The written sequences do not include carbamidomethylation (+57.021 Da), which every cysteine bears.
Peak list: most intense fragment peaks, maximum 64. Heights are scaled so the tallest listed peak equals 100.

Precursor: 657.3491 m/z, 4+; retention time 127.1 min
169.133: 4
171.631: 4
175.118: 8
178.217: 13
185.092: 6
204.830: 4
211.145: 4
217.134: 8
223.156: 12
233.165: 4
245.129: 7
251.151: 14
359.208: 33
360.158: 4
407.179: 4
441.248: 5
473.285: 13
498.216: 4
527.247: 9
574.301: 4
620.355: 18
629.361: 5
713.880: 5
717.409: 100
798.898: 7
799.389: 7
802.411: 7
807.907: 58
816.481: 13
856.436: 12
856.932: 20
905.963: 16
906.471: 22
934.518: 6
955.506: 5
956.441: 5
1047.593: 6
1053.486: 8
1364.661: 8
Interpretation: HISCPLLILHAEDDPVVPFQLGR
Certainty: near certain, 99%
Monoisotopic mass: 2625.3737 Da
Error: -2.4 ppm
Intensity explained: 78%
Bonds covered: 11 of 22
Source protein: Lysophosphatidylserine lipase ABHD12 (ABHD12, Q8N2K0)
Stretches of unproven order: H1-I2, S3-C4, P5-I8, H10-D14, Q20-G22
Peak identities: y1 = 175.12 | y4 = 473.29 | y5 = 620.36 | y6 = 717.41 | y6^2 = 359.21 | y7 = 816.48 | b2 = 251.15 | b4 = 498.22 | b8 = 934.52 | b9 = 1047.59 | b14^2 = 807.91 | b15^2 = 856.44 | b16^2 = 905.96 | b17^2 = 955.51 | b14-H2O^2 = 798.90 | a2 = 223.16 | int. PL = 211.15 | int. PF-CO = 217.13 | int. PF = 245.13 | b15^2 isotope = 856.93 | b16^2 isotope = 906.47

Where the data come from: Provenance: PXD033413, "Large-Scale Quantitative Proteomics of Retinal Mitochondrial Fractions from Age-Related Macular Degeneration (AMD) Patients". Species: Homo sapiens. The sample: material: retinal pigment epithelium, organelle-enriched fraction; clinical group: early AMD (Minnesota Grading System stage 2). Digest: trypsin. Measured on Orbitrap Fusion Lumos.